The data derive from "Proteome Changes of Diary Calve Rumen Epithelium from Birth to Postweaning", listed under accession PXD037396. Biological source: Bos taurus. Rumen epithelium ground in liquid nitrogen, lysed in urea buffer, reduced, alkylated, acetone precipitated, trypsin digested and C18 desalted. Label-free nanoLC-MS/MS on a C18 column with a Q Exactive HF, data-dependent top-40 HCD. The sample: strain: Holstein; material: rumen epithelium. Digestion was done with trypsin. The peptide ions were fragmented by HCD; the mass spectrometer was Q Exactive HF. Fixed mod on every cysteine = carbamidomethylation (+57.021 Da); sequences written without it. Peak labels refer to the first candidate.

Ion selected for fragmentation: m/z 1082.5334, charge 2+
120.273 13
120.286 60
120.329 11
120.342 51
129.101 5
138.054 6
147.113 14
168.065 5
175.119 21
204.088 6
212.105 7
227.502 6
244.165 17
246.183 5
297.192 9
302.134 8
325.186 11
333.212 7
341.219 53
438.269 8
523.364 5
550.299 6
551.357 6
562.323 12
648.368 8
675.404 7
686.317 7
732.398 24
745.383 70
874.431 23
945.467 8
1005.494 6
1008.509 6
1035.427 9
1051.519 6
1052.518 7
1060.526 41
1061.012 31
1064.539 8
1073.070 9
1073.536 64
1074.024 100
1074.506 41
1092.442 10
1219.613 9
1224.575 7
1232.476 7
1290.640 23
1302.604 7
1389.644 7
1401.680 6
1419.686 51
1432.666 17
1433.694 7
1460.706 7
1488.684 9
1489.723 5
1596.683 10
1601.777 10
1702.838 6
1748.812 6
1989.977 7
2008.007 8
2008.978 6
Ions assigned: 175.12 -> y1 | 212.11 -> b3 | 297.19 -> a4 | 325.19 -> b4 | 341.22 -> internal GGLL | 438.27 -> b5 | 523.36 -> a6 | 551.36 -> b6 | 732.40 -> y7 | 745.38 -> b8 | 874.43 -> b9 | 945.47 -> b10 | 1005.49 -> y19^2+ | 1008.51 -> y9 | 1073.54 -> p-H2O^2+ | 1074.02 -> p-NH3^2+ | 1219.61 -> y11 | 1290.64 -> y12 | 1401.68 -> y13-H2O | 1419.69 -> y13 | 1432.67 -> b14 | 1596.68 -> y15-NH3 | 1989.98 -> b20
Proposed sequence: PGGLLLGDEAPNFEANTTIGR, carrying a sodium ion in place of a proton (+21.982 Da) at an undetermined site (confidence 0.90)